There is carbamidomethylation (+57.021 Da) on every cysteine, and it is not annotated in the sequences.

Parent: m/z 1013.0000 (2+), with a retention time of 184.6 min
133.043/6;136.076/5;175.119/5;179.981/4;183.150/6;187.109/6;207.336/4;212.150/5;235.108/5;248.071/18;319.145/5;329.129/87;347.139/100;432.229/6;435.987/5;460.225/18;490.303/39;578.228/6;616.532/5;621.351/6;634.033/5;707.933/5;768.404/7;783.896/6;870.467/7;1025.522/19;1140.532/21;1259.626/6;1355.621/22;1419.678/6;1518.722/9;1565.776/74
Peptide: CSVLPLSQN(+0.98)QEFMPFVK [0.95]
Mods: deamidation on N9 | Elemental formula: C91H141N21O27S2 | Monoisotopic mass: 2023.9747 Da | Share of listed intensity explained: 82% | Bond coverage: 9 of 16 | Taxon: Homo sapiens | Observed mass: 2023.985 Da | Stretches of unproven order: C1-S2, P5-L6, S7-Q8, Q10-E11, P14-K17
Explained peaks:
  133.043 a1
  187.109 int(SV)
  248.071 b2
  319.145 a3
  329.129 b3-H2O
  347.139 b3
  432.229 a4
  460.225 b4
  490.303 y4
  621.351 y5
  768.404 y6
  1025.522 y8
  1140.532 y9
  1355.621 y11
  1565.776 y13

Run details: Biological source: Homo sapiens. Sample details: strain: MCF7; material: cell line. Peptides were generated by digestion with trypsin. Method used for fragmentation: HCD.